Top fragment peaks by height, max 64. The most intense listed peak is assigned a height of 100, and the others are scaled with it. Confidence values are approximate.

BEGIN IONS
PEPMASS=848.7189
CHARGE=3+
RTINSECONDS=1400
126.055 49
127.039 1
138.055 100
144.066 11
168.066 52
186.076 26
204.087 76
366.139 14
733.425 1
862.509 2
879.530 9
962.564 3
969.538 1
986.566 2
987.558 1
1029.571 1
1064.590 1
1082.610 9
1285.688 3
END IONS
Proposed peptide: unassigned

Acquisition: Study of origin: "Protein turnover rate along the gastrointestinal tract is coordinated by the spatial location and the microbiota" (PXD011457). The sample was taken from Mus musculus. enzyme=trypsin. Precursor fragmentation: HCD.